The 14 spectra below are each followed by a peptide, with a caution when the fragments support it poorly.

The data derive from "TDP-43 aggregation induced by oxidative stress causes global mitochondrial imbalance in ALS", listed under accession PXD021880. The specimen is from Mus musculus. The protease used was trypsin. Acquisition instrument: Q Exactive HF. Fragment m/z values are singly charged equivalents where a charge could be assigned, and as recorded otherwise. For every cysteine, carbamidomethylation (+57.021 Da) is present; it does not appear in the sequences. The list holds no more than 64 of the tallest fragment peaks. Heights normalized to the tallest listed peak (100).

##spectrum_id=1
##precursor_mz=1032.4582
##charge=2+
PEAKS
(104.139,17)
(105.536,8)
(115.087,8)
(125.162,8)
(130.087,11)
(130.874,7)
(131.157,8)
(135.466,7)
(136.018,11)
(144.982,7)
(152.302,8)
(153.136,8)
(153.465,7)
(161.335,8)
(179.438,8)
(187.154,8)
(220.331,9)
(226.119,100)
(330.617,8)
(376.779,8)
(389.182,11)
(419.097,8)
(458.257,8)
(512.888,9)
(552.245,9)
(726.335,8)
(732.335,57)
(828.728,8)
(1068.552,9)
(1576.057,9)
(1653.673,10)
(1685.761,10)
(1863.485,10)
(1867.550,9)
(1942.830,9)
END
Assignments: y5 at 732.335; b3 +MKE at 389.182; y1-NH3 at 130.087
Peptide candidates: {"MKEPEISEDCIQM(+15.99)YFK": "60%"}

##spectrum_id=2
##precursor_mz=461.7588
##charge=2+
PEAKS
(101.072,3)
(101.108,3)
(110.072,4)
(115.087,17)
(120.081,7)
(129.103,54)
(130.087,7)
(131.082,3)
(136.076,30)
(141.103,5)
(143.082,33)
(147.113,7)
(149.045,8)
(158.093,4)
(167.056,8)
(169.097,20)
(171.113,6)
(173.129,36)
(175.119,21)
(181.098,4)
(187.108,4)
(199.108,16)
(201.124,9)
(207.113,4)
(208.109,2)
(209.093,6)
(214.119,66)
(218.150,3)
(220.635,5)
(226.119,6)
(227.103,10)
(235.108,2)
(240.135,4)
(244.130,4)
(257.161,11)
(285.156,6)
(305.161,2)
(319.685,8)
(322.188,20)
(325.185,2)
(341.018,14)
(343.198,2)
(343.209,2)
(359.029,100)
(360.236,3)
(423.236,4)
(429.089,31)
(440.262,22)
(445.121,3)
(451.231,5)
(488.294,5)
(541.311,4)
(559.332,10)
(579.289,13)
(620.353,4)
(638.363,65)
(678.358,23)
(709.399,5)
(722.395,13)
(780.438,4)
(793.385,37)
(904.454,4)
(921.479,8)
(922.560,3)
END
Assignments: y1 +R at 175.119; y3 +PA at 343.209; y4 +P at 440.262; y5 +T at 541.311; y6 +P at 638.363; y6++ at 319.685; y7 +A at 709.399; y8 +A at 780.438; b2 +AA at 143.082; b3 +A at 214.119; b4 +A at 285.156; y1-NH3 at 158.093; y4-NH3 at 423.236; y6-H2O at 620.353; a2 at 115.087; a4 at 257.161; internal AAP at 240.135
Peptide candidates: {"AAAAPTPPAR": "99%"}
Formula: C40H67N13O12; Calculated mass: 921.5032 Da; Source protein: Serine/arginine repetitive matrix protein 3 (Srrm3, Q80WV7); Species: Mus musculus; Order not shown by the fragments: P8-A9

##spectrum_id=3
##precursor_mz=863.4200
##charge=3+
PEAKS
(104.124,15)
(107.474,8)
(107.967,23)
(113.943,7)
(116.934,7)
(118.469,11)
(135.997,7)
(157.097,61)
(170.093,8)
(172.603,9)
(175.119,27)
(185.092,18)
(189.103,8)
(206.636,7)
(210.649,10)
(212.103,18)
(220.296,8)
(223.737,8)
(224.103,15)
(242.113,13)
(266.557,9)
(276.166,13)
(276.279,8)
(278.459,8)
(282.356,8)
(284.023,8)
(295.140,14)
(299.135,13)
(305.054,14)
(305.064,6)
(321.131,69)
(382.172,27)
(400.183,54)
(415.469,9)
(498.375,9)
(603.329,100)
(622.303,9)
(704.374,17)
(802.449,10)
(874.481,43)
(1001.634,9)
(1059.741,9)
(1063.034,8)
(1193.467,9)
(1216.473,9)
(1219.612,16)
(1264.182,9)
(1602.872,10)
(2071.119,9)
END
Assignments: y1 +R at 175.119; y2 +T at 276.166; y5 +PVM at 603.329; y6 +T at 704.374; y8 +GL at 874.481; b2 +SP at 185.092; b3 +G at 242.113; b4 +G at 299.135; b5 +T at 400.183; b3-H2O at 224.103; b5-H2O at 382.172; a2 at 157.097; internal PGG at 212.103
Peptide candidates: {"SPGGTPLNNKENMDTGTGLTPVMTR": "90%"}
Formula: C106H178N32O39S2; Calculated mass: 2587.2370 Da; Source protein: Proline-rich protein 11 (Prr11, Q8BHE0); Species: Mus musculus; Order not shown by the fragments: S1-P2, P6-T17, G18-L19, P21-M23

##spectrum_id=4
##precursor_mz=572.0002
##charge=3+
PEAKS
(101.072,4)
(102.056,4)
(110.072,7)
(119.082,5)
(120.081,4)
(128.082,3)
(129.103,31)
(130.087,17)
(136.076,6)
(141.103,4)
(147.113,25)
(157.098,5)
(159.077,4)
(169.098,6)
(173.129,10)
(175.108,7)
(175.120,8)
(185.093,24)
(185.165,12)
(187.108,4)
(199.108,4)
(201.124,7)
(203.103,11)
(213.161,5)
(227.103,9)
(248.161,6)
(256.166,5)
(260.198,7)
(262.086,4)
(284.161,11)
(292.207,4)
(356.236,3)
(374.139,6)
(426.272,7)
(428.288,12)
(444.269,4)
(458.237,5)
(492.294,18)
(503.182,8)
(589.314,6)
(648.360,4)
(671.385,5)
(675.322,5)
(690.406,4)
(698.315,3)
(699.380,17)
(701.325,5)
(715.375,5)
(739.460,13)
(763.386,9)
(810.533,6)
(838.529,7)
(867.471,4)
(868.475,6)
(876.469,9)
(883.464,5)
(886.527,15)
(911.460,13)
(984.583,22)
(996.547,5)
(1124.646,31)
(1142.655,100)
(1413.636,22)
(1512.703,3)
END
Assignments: y1 +K at 147.113; y2 +T at 248.161; y3++ +T at 175.108; y6 +EGL at 648.360; y7 +D at 763.386; y8 +I at 876.469; b7 at 739.460; b8 +V at 838.529; y1-H2O at 129.103; y1-NH3 at 130.087; a8 at 810.533; Q immonium at 101.072; E immonium at 102.056
Peptide candidates: {"KRQVVGAVIDEGLTTK": "90%"}
Formula: C74H132N22O24; Calculated mass: 1712.9785 Da; Order not shown by the fragments: K1-A7, E11-L13

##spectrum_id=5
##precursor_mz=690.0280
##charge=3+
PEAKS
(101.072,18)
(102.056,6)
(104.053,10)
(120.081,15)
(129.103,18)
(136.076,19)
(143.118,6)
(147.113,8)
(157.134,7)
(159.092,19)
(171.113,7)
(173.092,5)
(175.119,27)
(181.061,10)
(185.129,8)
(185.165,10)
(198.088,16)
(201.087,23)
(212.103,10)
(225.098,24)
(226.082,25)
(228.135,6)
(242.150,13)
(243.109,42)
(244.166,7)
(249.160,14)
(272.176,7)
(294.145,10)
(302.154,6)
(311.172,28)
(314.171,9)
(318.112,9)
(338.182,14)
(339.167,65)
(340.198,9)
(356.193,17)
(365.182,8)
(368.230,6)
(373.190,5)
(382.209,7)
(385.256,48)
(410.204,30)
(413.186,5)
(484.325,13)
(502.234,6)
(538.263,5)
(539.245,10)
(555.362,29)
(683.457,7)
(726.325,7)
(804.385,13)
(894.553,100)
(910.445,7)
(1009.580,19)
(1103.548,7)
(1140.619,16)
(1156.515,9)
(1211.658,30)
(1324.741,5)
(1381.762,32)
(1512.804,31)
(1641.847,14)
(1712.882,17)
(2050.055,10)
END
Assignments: y1 +R at 175.119; y3 +PL at 385.256; y4 +V at 484.325; y5 +A at 555.362; y6 +K at 683.457; y8 +PN at 894.553; y9 +D at 1009.580; y10 +M at 1140.619; y11 +A at 1211.658; y12 +L at 1324.741; y13 +G at 1381.762; y14 +M at 1512.804; y15 +E at 1641.847; y16 +A at 1712.882; b2 +QN at 243.109; b3 +L at 356.193; y3-NH3 at 368.230; b2-H2O at 225.098; b2-NH3 at 226.082; b3-H2O at 338.182; b3-NH3 at 339.167; b4-NH3 at 410.204; b5-H2O at 538.263; b5-NH3 at 539.245; b7-H2O at 726.325; b9-H2O at 910.445; b11-H2O at 1156.515; a1 at 101.072; internal GL-CO at 143.118; internal LA-CO at 157.134; internal GL at 171.113; internal AE-CO at 173.092; internal LA at 185.129; internal AE at 201.087; internal PN at 212.103; internal NL at 228.135; internal GLA at 242.150; internal MGL at 302.154; internal LAE at 314.171; internal EMG at 318.112; internal PNK at 340.198; internal MGLA at 373.190; E immonium at 102.056; M immonium at 104.053
Peptide candidates: {"QNLAEMGLAMDPNKAVPLR": "99%"}
Formula: C88H150N26O27S2; Calculated mass: 2067.0605 Da; Source protein: Nucleolar protein 16 (Nop16, Q9CPT5); Species: Mus musculus; Order not shown by the fragments: Q1-N2, P12-N13, P17-L18

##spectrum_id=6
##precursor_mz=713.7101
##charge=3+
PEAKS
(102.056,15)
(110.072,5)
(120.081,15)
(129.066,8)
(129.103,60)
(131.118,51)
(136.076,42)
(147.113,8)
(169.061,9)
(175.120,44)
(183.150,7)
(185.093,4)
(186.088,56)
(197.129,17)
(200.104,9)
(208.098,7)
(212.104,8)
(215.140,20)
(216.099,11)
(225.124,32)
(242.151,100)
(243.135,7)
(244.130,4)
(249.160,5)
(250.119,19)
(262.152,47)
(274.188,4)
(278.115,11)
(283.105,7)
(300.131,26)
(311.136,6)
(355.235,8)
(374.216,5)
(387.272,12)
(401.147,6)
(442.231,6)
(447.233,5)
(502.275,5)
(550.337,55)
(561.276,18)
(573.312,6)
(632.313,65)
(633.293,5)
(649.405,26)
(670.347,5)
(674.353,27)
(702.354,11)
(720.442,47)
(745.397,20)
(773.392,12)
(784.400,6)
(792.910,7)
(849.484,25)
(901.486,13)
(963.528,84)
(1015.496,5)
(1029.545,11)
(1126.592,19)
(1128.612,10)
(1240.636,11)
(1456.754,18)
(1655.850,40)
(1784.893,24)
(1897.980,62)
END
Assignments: y1 +R at 175.120; y3 +AQ at 374.216; y4 +Q at 502.275; y5 +A at 573.312; y6 +E at 702.354; y7 +A at 773.392; y8 +K at 901.486; y9 +Q at 1029.545; y10 +V at 1128.612; y13 +AQE at 1456.754; y14++ +Q at 792.910; y15 +A at 1655.850; y16 +E at 1784.893; y17 +L at 1897.980; b2 +LQ at 242.151; b3 +L at 355.235; y11-NH3 at 1240.636; y14-NH3++ at 784.400; b2-NH3 at 225.124; internal QLEA at 442.231; E immonium at 102.056
Peptide candidates: {"LQLEAQAQEVQKAEAQAQR": "99%"}
Formula: C89H151N29O32; Calculated mass: 2138.1080 Da; Source protein: Small ribosomal subunit protein mS26 (Mrps26, Q80ZS3); Species: Mus musculus; Order not shown by the fragments: L1-Q2, A7-E9, A17-Q18

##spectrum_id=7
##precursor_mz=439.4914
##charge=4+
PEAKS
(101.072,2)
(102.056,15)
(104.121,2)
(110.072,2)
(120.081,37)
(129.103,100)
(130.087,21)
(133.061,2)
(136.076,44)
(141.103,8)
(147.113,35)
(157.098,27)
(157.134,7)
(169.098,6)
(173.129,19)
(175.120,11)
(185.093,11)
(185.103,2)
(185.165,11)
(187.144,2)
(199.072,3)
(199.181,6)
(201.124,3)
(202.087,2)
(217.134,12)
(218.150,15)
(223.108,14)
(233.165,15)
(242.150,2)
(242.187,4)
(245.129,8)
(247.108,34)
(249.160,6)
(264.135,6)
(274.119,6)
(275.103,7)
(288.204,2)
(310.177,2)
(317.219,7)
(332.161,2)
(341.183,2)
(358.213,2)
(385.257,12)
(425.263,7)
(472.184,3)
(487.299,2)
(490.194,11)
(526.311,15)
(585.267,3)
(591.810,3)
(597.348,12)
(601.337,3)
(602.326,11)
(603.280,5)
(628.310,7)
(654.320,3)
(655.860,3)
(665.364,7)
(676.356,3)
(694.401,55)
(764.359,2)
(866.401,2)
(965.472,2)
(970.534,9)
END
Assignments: y1 +K at 147.113; y2 +A at 218.150; y3 +V at 317.219; y9 at 970.534; y11++ +PD at 591.810; y12++ +K at 655.860; b2 +SP at 185.093; b3 +F at 332.161; y1-H2O at 129.103; y1-NH3 at 130.087; y2-NH3 at 201.124; a2 at 157.098; internal KPD at 341.183; internal PFL at 358.213; E immonium at 102.056; F immonium at 120.081
Peptide candidates: {"SPFLKPDERAPAEVAK": "99%"}
Formula: C79H127N21O24; Calculated mass: 1753.9363 Da; Source protein: Splicing factor, arginine/serine-rich 19 (Scaf1, Q5U4C3); Species: Mus musculus; Order not shown by the fragments: S1-P2, P6-D7, E8-E13

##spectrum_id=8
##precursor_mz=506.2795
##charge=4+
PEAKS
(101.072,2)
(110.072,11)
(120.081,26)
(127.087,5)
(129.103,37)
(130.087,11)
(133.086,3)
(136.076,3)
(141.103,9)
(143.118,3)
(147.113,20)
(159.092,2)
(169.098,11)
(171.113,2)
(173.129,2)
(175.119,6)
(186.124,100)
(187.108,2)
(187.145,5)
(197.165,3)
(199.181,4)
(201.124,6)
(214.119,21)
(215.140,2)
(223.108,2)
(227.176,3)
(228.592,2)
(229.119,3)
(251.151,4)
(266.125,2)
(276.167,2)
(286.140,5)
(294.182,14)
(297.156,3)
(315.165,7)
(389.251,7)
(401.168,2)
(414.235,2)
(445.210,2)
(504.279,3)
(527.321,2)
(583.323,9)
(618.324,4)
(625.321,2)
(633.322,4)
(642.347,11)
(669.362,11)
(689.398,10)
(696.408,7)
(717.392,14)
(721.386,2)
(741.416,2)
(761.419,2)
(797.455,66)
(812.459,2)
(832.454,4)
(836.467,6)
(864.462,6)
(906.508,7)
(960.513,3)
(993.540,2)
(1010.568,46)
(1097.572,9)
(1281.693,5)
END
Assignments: -
Peptide candidates: unknown

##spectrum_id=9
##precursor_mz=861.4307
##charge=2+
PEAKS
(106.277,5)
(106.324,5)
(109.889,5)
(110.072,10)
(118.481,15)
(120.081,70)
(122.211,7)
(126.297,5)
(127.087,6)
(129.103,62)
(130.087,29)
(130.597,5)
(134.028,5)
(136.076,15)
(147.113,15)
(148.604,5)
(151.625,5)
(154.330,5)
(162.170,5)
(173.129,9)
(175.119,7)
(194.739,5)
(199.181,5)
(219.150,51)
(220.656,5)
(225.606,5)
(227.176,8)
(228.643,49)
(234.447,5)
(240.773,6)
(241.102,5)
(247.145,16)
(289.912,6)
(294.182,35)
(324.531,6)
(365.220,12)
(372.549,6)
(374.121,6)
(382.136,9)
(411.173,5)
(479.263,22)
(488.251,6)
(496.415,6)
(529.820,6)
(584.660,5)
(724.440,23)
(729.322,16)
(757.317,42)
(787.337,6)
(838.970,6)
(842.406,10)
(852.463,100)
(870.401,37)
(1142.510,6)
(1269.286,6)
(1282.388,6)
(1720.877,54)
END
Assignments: y1 +K at 147.113; y2 +F at 294.182; y3 +A at 365.220; y4 +N at 479.263; y7 +PYI at 852.463; b2 +FV at 247.145; b6 at 757.317; b7 +I at 870.401; y1-H2O at 129.103; y1-NH3 at 130.087; a2 at 219.150; a6 at 729.322; a7 at 842.406; internal EED at 374.121; internal EDH at 382.136; internal PYIN at 488.251; H immonium at 110.072; F immonium at 120.081; Y immonium at 136.076
Peptide candidates: {"FVEEDHIPYINAFK": "99%"}
Formula: C82H116N18O23; Calculated mass: 1720.8461 Da; Source protein: TATA box-binding protein-associated factor RNA polymerase I subunit B (Taf1b, P97358); Species: Mus musculus; Order not shown by the fragments: F1-V2, E3-H6, P8-I10

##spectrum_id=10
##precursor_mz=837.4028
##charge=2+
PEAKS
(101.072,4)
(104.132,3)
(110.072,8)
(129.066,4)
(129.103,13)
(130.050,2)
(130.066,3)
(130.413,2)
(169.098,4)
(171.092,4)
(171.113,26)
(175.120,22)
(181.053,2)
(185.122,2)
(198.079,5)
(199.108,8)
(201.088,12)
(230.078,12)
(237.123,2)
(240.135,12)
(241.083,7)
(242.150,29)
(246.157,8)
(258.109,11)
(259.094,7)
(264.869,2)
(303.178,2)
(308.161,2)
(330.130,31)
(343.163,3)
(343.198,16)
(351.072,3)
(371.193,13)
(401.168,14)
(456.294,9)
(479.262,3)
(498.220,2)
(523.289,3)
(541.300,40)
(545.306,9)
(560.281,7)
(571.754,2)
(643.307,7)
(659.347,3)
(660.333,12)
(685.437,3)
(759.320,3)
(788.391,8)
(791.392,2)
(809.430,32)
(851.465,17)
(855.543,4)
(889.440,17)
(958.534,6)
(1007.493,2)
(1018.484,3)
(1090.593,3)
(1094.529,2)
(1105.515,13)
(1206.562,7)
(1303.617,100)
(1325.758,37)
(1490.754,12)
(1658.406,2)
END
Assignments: y1 +R at 175.120; y2 +Q at 303.178; y4 +EL at 545.306; y5 +D at 660.333; y6 +Q at 788.391; y7 +T at 889.440; y8 +E at 1018.484; y9 +S at 1105.515; y10 +T at 1206.562; y11 +P at 1303.617; b2 +LG at 171.113; b3 +A at 242.150; b4 +E at 371.193; y5-NH3 at 643.307; a4 at 343.198; internal GA at 129.066; internal PT at 199.108; internal AE at 201.088; internal GAE at 258.109; Q immonium at 101.072
Peptide candidates: {"LGAEPTSETQDELQR": "99%"}
Formula: C68H112N20O29; Calculated mass: 1672.7904 Da; Source protein: Nuclear valosin-containing protein-like (Nvl, Q9DBY8); Species: Mus musculus; Order not shown by the fragments: L1-G2, E12-L13

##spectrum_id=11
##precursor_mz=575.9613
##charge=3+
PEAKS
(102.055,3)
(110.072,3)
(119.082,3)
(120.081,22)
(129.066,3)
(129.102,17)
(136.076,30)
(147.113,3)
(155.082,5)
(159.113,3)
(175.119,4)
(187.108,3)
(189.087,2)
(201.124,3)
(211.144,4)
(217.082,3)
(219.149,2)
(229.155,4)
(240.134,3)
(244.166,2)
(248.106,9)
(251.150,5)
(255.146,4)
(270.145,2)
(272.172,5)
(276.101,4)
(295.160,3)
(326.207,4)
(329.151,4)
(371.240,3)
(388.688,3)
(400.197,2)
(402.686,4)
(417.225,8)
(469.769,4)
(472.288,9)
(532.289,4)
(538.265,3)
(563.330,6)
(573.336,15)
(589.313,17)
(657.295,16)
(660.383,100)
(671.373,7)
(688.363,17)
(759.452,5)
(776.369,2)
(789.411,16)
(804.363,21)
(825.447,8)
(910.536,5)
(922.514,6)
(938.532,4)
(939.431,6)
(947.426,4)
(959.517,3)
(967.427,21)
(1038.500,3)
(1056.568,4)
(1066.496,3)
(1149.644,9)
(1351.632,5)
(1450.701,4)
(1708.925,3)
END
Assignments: y1 +K at 147.113; y2 +P at 244.166; y4 +YR at 563.330; y5 +P at 660.383; y6 +V at 759.452; y7 +Y at 922.514; b3 +QRD at 400.197; b5 +QE at 657.295; b5++ at 329.151; b6 +F at 804.363; b6++ at 402.686; b7 +Y at 967.427; b8 +V at 1066.496; y1-H2O at 129.102; a6 at 776.369; a7 at 939.431; a8 at 1038.500; internal PYR at 417.225; E immonium at 102.055; F immonium at 120.081; Y immonium at 136.076
Peptide candidates: {"QRDQEFYVPYRPK": "99%"}
Formula: C79H116N22O22; Calculated mass: 1724.8635 Da; Source protein: ATP-dependent RNA helicase DDX54 (Ddx54, Q8K4L0); Species: Mus musculus; Order not shown by the fragments: Q1-D3, Q4-E5, Y10-R11

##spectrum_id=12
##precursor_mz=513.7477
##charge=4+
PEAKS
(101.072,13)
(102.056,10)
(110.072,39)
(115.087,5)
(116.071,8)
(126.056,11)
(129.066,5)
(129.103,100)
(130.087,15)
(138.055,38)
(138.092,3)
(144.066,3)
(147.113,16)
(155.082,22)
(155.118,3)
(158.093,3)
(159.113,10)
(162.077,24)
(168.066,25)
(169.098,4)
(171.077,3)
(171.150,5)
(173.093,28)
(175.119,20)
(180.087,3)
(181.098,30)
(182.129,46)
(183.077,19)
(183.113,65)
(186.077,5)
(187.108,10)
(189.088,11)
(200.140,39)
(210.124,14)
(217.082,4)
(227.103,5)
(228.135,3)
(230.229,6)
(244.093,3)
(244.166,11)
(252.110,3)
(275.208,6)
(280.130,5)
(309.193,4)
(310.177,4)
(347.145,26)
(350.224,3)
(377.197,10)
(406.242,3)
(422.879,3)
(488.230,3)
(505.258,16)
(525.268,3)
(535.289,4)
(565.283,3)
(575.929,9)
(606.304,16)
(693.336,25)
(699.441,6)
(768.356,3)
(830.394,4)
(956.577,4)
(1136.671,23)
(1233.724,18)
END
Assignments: y1 +R at 175.119; y3 +MA at 377.197; y4 +Q at 505.258; y5 +T at 606.304; y6 +S at 693.336; y7 +H at 830.394; y10++ +NKG at 565.283; y11+++ +H at 422.879; y15+++ at 575.929; b2 +QV at 228.135; y1-NH3 at 158.093; y4-NH3 at 488.230; b2-H2O at 210.124; b3-H2O at 309.193; b3-NH3 at 310.177; b5-H2O at 525.268; b7-H2O at 768.356; a1 at 101.072; a2 at 200.140; E immonium at 102.056; H immonium at 110.072
Peptide candidates: {"QVVSEQDHNKGHSTQMAR": "99%"}
Formula: C82H134N30O30S; Calculated mass: 2050.9603 Da; Source protein: Oxysterol-binding protein-related protein 6 (Osbpl6, Q8BXR9); Species: Mus musculus; Order not shown by the fragments: Q1-V2, S4-D7, N9-G11, M16-A17

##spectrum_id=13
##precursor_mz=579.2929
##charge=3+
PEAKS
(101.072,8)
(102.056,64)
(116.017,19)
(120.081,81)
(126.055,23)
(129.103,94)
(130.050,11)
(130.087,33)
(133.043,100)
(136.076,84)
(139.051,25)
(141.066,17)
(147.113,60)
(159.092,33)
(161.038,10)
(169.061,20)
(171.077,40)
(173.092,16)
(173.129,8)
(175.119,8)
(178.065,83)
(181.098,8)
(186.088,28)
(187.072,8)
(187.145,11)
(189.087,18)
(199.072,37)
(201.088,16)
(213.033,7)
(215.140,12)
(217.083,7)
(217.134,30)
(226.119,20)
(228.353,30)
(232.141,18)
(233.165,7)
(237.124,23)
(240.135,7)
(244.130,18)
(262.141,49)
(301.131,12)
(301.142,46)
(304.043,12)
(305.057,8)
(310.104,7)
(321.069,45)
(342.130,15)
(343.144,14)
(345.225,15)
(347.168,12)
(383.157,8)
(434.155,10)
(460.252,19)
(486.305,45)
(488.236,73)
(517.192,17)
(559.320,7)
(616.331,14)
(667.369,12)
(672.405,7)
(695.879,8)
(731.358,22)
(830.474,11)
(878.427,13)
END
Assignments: y1 +K at 147.113; y5 at 486.305; y8 +DKT at 830.474; y12++ at 667.369; y13++ +G at 695.879; b2 +ES at 217.083; y1-H2O at 129.103; y1-NH3 at 130.087; b2-H2O at 199.072; a1 at 102.056; a2 at 189.087; internal GGW at 301.131; F immonium at 120.081; W immonium at 159.092
Peptide candidates: {"ESEGGWFIDKTPGGKK": "90%"}
Formula: C78H118N20O25; Calculated mass: 1734.8577 Da; Source protein: Nuclear valosin-containing protein-like (Nvl, Q9DBY8); Species: Mus musculus; Order not shown by the fragments: E1-S2, G5-I8, D9-T11, P12-K15

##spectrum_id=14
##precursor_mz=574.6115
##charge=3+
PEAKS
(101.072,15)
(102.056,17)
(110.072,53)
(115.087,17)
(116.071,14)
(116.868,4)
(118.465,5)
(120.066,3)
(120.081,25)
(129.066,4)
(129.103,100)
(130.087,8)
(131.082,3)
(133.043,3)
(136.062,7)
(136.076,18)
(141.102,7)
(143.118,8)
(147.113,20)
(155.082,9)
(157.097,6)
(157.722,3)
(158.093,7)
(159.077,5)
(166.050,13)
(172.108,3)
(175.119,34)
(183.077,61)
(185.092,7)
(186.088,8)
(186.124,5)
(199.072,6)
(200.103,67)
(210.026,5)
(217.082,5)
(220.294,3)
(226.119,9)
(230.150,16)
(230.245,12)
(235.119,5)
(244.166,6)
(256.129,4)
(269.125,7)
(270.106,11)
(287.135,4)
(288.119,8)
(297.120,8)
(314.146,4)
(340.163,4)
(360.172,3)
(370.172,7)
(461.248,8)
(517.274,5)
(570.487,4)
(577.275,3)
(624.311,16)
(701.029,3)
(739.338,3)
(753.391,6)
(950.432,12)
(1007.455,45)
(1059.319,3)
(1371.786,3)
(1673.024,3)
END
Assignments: y1 +R at 175.119; y4 +SQA at 461.248; y5 +Y at 624.311; y6 +D at 739.338; y6++ at 370.172; y8 +PN at 950.432; y9 +G at 1007.455; b2 +AQ at 200.103; b3 +N at 314.146; y1-NH3 at 158.093; b2-NH3 at 183.077; b3-NH3 at 297.120; a2 at 172.108; internal GPN at 269.125; internal NAT at 287.135; Q immonium at 101.072; Y immonium at 136.076
Peptide candidates: {"AQNATTKGPNDYSQAR": "99%"}
Formula: C70H112N24O27; Calculated mass: 1720.8129 Da; Source protein: Melanoma-associated antigen D1 (Maged1, Q9QYH6); Species: Mus musculus; Order not shown by the fragments: A1-Q2, A4-K7, P9-N10, S13-A15